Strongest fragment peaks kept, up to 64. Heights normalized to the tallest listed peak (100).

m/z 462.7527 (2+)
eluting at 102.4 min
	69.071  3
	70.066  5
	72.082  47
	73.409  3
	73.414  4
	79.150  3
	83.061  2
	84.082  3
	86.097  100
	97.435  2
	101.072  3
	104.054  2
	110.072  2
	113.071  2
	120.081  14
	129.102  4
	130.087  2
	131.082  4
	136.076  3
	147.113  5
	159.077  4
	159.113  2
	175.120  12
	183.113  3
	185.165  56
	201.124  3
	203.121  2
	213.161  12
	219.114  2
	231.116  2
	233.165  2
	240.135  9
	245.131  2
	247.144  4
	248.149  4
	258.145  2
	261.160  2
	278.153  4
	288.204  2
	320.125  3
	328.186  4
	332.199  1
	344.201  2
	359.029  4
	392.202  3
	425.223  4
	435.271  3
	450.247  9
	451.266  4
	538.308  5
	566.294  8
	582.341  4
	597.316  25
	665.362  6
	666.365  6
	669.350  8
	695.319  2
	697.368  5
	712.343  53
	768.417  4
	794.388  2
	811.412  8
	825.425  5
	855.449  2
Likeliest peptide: VIDFGFAR
Assignment confidence: 0.99
Runners-up: nothing close
Chemical formula: C44H65N11O11; Share of listed intensity explained: 67%; Bond coverage: 5 of 7; Species: Mus musculus; Measured neutral mass: 923.491 Da
Annotated peaks:
mz,ion
72.082,immonium V
86.097,immonium L/I
120.081,immonium F
175.120,y1
185.165,a2
213.161,b2
219.114,internal FA
320.125,internal DFG
328.186,b3
450.247,y4
597.316,y5
695.319,y6-NH3
712.343,y6
825.425,y7
Probable second peptide in the scan: ASVMLFMK [z=2] - y1 147.113, b2 159.077, b3 258.145, y2 278.153, y3 425.223, y4 538.308, y5 669.350, y6 768.417, y7 855.449

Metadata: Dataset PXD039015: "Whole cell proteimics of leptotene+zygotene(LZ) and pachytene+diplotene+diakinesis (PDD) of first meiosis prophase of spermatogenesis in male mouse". Organism: Mus musculus. Peptides were produced with trypsin as the protease. Fragmentation was carried out by HCD, with Q Exactive Plus as the instrument.